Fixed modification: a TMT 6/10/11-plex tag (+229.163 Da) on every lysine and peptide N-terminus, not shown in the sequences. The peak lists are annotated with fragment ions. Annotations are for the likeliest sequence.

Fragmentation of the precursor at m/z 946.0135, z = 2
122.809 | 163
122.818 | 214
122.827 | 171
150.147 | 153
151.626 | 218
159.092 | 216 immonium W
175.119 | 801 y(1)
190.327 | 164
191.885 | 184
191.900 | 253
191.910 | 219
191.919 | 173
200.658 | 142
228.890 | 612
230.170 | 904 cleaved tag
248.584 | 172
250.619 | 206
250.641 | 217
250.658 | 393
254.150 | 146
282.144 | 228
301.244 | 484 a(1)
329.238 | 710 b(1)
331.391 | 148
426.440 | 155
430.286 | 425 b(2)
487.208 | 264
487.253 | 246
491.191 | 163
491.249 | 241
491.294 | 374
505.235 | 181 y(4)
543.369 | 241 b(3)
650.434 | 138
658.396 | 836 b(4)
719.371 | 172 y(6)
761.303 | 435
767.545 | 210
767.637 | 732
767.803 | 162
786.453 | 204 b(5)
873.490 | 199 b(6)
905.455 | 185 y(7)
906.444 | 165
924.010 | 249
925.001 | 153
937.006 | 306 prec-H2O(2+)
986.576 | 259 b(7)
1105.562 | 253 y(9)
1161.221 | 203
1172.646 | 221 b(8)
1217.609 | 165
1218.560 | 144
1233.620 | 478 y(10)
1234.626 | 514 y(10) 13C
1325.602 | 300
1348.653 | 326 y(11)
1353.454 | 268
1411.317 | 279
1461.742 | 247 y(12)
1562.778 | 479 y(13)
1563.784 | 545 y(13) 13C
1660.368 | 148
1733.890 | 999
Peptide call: VTLDQSIWTISQDR (0.99)
Modified residues: only the fixed ones; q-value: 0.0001; Precursor neutral mass: 1890.012 Da

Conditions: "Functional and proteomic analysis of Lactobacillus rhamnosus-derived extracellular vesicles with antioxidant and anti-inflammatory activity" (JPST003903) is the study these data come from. The biological source of the sample is Lacticaseibacillus rhamnosus. Conditions of this sample: strain: BS-Pro-8 (KCTC 15876BP); material: bacterial vesicles (extracellular vesicles and cell-derived vesicles, pooled); method: TMT 6-plex, nano-LC C18, Orbitrap Exploris 480; tmt channels: extracellular vesicles and cell-derived vesicles. The sample was digested using trypsin. Fragmentation type: HCD.